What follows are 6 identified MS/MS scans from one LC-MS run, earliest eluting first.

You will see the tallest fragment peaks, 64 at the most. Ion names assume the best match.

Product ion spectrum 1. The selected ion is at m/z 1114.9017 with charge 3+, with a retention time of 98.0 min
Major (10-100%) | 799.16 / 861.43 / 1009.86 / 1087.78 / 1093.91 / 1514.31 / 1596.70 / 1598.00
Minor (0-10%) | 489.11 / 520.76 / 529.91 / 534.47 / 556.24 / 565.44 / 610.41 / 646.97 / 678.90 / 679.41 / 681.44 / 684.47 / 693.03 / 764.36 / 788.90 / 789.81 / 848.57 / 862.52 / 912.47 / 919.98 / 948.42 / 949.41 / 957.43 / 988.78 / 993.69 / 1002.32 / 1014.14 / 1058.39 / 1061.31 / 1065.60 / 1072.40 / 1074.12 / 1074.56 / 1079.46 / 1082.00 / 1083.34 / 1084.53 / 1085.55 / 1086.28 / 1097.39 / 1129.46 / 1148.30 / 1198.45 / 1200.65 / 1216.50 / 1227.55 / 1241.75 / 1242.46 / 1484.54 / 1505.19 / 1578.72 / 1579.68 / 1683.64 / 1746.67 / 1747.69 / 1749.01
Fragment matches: b(4) = 610.41; b(12)-H2O 2+ = 678.90; b(5) = 681.44; y(5) = 764.36; b(14) 2+ = 788.90; y(13) 2+ = 799.16; y(14) 2+ = 848.57; y(6) = 861.43; y(6) isotope = 862.52; y(7) = 948.42; y(7) isotope = 949.41; b(7) = 957.43; y(28) 3+ = 1009.86; b(8) = 1058.39; y(8) = 1085.55; y(9) = 1200.65; b(10) = 1216.50; b(23) 2+ = 1241.75; y(13)-H2O = 1578.72; y(13) = 1596.70; b(16) = 1746.67; b(16) isotope = 1747.69
Top hit: (tmt)-SPPVAM(ox)ETASTGMAAVPDALDHSPSSTLK(tmt) 98%

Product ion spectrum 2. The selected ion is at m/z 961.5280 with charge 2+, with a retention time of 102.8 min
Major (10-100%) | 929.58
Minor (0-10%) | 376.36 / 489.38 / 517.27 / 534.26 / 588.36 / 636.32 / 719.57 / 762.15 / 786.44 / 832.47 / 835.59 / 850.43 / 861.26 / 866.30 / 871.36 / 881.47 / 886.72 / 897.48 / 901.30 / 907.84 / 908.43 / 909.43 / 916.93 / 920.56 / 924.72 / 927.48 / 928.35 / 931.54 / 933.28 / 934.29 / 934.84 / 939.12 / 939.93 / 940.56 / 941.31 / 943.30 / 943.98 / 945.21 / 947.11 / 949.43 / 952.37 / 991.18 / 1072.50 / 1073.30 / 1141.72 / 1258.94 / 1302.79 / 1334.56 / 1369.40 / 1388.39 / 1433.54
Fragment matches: y(1) = 376.36; y(6) = 931.54; precursor-H2O 2+ = 952.37; b(7)-H2O = 1072.50
Top hit: (tmt)-DQM(ox)QQDVIMVLK(tmt) 90%

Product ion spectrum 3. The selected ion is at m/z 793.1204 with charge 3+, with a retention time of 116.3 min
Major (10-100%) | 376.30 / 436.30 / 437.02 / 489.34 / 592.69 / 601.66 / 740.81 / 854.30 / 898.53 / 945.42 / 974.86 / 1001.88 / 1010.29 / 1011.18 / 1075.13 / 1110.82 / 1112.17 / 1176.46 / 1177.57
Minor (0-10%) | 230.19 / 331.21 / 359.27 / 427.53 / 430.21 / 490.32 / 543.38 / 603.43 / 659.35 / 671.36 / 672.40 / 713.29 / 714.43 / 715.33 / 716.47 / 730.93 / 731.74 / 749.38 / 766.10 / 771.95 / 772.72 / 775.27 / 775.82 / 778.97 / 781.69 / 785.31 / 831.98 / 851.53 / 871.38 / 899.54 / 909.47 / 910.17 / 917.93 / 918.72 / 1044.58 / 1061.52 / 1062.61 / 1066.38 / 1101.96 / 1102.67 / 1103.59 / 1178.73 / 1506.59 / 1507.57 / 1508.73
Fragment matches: a(1) = 331.21; y(1) = 376.30; b(2) = 430.21; y(5) 2+ = 436.30; y(2) = 489.34; y(2) isotope = 490.32; b(3) = 543.38; y(8) 2+ = 601.66; b(4) = 671.36; b(4) isotope = 672.40; y(4) = 715.33; y(10) 2+ = 740.81; b(5) = 785.31; b(12) 2+ = 831.98; y(12) 2+ = 854.30; b(6) = 898.53; b(6) isotope = 899.54; y(13) 2+ = 917.93; b(14) 2+ = 945.42; y(14) 2+ = 974.86; b(15) 2+ or y(15)-NH3 2+ = 1001.88; y(15) 2+ = 1010.29; b(7)-NH3 = 1044.58; b(7) = 1061.52; b(7) isotope = 1062.61; b(8) = 1176.46; b(8) isotope = 1177.57; b(11) = 1506.59
Top hit: (tmt)-EALQNIYDQSDRLLIK(tmt) 99%

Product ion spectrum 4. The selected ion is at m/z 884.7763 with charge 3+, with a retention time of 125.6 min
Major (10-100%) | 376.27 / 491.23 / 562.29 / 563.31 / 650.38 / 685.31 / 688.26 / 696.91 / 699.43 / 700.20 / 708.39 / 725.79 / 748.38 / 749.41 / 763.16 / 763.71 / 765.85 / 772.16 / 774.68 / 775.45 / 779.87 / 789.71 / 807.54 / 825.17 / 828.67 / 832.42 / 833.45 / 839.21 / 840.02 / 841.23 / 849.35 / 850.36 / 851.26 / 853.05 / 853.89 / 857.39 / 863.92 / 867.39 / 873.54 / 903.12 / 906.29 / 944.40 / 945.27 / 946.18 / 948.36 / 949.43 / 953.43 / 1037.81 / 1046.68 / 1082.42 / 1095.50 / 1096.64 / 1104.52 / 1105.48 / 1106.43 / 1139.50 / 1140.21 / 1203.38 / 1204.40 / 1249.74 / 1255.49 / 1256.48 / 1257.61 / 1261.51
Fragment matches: y(1) = 376.27; y(2) = 491.23; y(3) = 562.29; y(3) isotope = 563.31; b(3) = 650.38; y(9) 2+ = 696.91; b(10) 2+ = 699.43; y(10) 2+ = 725.79; y(4) = 748.38; y(4) isotope = 749.41; y(5) = 849.35; y(5) isotope = 850.36; b(12) 2+ = 853.05; y(6) = 948.36; b(14) 2+ = 953.43; y(7) = 1095.50; b(7) = 1104.52; b(17) 2+ = 1139.50; y(8) = 1255.49
Top hit: (tmt)-YEQLPEDVGHC(cam)FVTWADK(tmt) 99%

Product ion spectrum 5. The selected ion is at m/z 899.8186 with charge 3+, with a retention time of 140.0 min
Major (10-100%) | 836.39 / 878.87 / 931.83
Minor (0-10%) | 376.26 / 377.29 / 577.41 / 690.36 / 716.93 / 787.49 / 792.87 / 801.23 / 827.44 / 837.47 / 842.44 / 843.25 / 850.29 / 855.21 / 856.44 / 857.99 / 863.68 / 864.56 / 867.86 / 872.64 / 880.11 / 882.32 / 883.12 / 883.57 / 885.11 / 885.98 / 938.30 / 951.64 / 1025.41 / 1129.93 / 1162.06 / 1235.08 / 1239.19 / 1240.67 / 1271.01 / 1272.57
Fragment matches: y(1) = 376.26; y(1) isotope = 377.29; y(10) 2+ = 716.93; y(5) = 836.39; y(5) isotope = 837.47; b(14) 2+ = 931.83; b(18) 2+ = 1162.06
Top hit: (tmt)-TEM(ox)SEVLTEILRVDPTFDK(tmt) 90%

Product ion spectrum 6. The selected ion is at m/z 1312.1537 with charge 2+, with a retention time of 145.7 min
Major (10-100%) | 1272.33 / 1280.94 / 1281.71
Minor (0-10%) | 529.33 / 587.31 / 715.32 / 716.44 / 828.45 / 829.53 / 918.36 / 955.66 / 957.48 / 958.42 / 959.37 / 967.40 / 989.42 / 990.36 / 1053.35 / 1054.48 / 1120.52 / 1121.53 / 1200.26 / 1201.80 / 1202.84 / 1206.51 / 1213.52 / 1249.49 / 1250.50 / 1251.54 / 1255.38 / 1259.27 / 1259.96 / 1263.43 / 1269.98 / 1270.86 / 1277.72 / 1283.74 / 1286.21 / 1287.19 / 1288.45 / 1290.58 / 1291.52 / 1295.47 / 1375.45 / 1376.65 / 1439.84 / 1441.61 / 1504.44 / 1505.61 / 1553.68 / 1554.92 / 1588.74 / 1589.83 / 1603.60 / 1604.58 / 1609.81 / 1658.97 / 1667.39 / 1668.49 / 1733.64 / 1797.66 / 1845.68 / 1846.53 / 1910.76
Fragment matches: b(3) = 529.33; b(4) = 715.32; b(5) = 828.45; b(6) = 957.48; y(7) = 1053.35; y(7) isotope = 1054.48; b(7) = 1120.52; b(7) isotope = 1121.53; b(8) = 1249.49
Top hit: (tmt)-IVSWLEYESSFSGEEM(ox)QK(tmt) 90%

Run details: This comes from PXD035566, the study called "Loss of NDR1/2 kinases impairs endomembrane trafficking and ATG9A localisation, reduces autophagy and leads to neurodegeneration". Sampled organism(s): Mus musculus. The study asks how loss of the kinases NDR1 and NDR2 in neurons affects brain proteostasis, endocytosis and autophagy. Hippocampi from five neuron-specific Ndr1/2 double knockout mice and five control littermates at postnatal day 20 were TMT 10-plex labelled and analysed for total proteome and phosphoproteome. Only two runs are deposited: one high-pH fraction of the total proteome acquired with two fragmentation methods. The sample: strain: C57BL/6J background; material: hippocampus; time: postnatal day 20; extract: total proteome (phospho-enrichment flow-through), high-pH reversed-phase fraction; tmt mix: 5 control and 5 Ndr1/2 double knockout hippocampi; fraction: high-pH fraction 4. Proteins were cut into peptides with trypsin. The measurements used Orbitrap Eclipse as the mass spectrometer and CID for fragmentation. Fragment masses are of low resolution, good to about 0.5 m/z.